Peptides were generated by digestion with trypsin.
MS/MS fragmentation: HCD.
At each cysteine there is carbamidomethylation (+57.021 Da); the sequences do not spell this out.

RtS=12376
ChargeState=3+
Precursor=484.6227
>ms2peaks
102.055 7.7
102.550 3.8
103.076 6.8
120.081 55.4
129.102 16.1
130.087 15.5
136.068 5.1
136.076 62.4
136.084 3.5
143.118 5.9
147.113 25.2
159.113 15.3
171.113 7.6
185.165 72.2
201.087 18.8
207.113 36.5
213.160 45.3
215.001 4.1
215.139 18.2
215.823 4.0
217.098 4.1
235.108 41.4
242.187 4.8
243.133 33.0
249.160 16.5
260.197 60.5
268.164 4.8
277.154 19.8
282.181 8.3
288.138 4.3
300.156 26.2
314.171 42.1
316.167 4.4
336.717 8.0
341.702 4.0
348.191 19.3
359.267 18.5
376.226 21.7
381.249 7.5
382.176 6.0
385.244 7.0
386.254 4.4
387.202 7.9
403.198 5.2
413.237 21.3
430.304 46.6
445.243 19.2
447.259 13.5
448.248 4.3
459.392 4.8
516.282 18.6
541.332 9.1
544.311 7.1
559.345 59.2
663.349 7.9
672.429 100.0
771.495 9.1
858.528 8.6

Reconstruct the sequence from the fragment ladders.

The 3+ precursor ion, m/z 484.6227, has neutral mass 1450.846 Da.

y series, C-terminal end first, starting from the mass of water plus a proton (19.018):
y1 147.113: +128.095 = K
y2 260.197: +113.084 = L/I
y3 359.267: +99.070 = V
y4 430.304: +71.037 = A
y5 559.345: +129.041 = E
y6 672.429: +113.084 = L/I
y7 771.495: +99.066 = V
y8 858.528: +87.033 = S
Step from the last y ion to MH+: 593.33 = a gap of unknown composition

The b series goes from the N-terminus, and its starting value is a proton (1.007):
b2 213.160: +212.153 = a mass that would fit L/I + V
b3 376.226: +163.066 = Y
b4 447.259: +71.033 = A

Joining the ladders at b 447.259 and y 858.528: 147.07 = F

That gives {212.153}YAFSVLEAVLK; these steps do not settle the rest. Any L could be I.

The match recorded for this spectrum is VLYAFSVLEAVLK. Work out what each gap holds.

VL weighs 212.152, for the gap of 212.153.
Whole peptide: calculated 1450.844 Da, measured 1450.846.

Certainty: almost certain
Matched peaks: 147.11 is y1+, 260.20 is y2+, 359.27 is y3+, 430.30 is y4+, 559.35 is y5+, 672.43 is y6+, 336.72 is y6++, 771.50 is y7+, 386.25 is y7++, 858.53 is y8+, 213.16 is b2+, 376.23 is b3+, 447.26 is b4+, 129.10 is y1-H2O+, 130.09 is y1-NH3+, 242.19 is y2-H2O+, 541.33 is y5-H2O+, 663.35 is b6-H2O+, 185.17 is a2+, 143.12 is int AV-CO, 171.11 is int AV, 201.09 is int EA, 207.11 is int YA-CO, 215.14 is int LE-CO, 235.11 is int YA, 243.13 is int LE, 249.16 is int LY-CO, 277.15 is int LY, 300.16 is int EAV, 314.17 is int LEA, 348.19 is int LYA, 382.18 is int YAF, 413.24 is int VLEA, 102.06 is Imm-E, 120.08 is Imm-F, 136.08 is Imm-Y